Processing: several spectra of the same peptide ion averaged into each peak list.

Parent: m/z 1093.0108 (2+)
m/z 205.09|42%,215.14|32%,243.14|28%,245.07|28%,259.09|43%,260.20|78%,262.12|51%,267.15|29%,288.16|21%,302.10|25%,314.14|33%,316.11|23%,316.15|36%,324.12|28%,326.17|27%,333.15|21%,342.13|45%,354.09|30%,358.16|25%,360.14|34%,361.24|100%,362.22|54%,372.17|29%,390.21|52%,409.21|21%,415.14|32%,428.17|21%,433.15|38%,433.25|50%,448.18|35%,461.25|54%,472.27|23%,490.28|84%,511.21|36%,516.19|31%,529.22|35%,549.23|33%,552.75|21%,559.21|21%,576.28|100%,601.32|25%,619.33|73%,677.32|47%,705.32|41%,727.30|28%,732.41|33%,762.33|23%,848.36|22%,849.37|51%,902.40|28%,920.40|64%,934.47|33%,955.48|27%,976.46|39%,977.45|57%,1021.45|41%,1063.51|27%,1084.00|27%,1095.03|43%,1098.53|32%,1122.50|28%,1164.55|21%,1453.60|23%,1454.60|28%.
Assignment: KGGFADEGSATTESDIEETLK (99%)
Modifications: none
Chemical formula: C91H145N23O39
Bonds covered: 15 of 20
Organism: Zea mays
Residues whose order the peaks leave open: K1-F4, S14-D15, L20-K21
Labelled peaks:
m/z 205.09|42% (int(GF)),215.14|32% (int(TL)),243.14|28% (int(IE)),245.07|28% (int(DE)),259.09|43% (int(EE)),260.20|78% (y2),262.12|51% (int(GGF)),267.15|29% (none),288.16|21% (none),302.10|25% (int(DEG)),314.14|33% (none),316.11|23% (int(ADE)),316.15|36% (int(SDI)),324.12|28% (none),326.17|27% (none),333.15|21% (int(GGFA)),342.13|45% (int(EET-H2O)),354.09|30% (none),358.16|25% (int(DIE)),360.14|34% (int(EET)),361.24|100% (y3),362.22|54% (a4),372.17|29% (int(IEE)),390.21|52% (b4),409.21|21% (none),415.14|32% (none),428.17|21% (none),433.15|38% (int(TESD)),433.25|50% (a5),448.18|35% (none),461.25|54% (b5),472.27|23% (y4-H2O),490.28|84% (y4),511.21|36% (none),516.19|31% (none),529.22|35% (none),549.23|33% (none),552.75|21% (b12-H2O 2+),559.21|21% (none),576.28|100% (b6),601.32|25% (y5-H2O),619.33|73% (y5),677.32|47% (a7),705.32|41% (b7),727.30|28% (b15 2+),732.41|33% (y6),762.33|23% (b8),848.36|22% (b17 2+),849.37|51% (b9),902.40|28% (b10-H2O),920.40|64% (b10),934.47|33% (y8),955.48|27% (none),976.46|39% (none),977.45|57% (none),1021.45|41% (b11),1063.51|27% (y9),1084.00|27% (precursor-H2O 2+),1095.03|43% (none),1098.53|32% (none),1122.50|28% (b12),1164.55|21% (y10),1453.60|23% (b15),1454.60|28% (b15 isotope).

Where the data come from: Species: Zea mays. Which fragmentation method? CID.